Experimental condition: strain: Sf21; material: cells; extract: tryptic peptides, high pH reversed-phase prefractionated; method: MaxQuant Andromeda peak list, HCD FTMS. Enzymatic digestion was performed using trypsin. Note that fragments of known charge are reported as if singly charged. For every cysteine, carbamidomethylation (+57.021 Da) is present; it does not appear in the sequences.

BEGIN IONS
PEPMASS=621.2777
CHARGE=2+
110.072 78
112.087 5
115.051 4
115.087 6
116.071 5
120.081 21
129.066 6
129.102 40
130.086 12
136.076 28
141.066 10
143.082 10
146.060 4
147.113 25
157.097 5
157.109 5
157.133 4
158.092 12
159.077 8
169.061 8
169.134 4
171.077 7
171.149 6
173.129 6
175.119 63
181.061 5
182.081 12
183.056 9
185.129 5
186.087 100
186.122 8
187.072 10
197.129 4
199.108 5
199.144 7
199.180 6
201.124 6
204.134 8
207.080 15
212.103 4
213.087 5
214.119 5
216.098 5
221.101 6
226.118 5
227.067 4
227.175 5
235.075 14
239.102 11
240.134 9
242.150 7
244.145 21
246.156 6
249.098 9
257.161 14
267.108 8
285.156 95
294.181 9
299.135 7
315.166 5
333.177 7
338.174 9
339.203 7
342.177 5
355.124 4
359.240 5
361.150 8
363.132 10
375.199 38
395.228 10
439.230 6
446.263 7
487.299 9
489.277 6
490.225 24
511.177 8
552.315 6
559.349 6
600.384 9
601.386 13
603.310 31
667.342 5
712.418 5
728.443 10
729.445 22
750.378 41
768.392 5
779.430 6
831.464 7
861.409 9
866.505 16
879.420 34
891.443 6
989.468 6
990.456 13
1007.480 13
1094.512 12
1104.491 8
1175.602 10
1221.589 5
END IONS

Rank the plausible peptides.
M[Oxidation]SQEFLDAER
Confidence: 99%

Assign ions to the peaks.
{"112.087": "immonium R-17", "120.081": "immonium F", "157.109": "y1-18", "158.092": "y1-17", "171.077": "b2-64", "175.119": "y1", "207.080": "a2", "235.075": "b2", "299.135": "b3-64", "363.132": "b3", "375.199": "y3", "490.225": "y4", "603.310": "y5", "750.378": "y6", "861.409": "y7-18", "879.420": "y7", "989.468": "y8-18", "990.456": "y8-17", "1007.480": "y8", "1094.512": "y9"}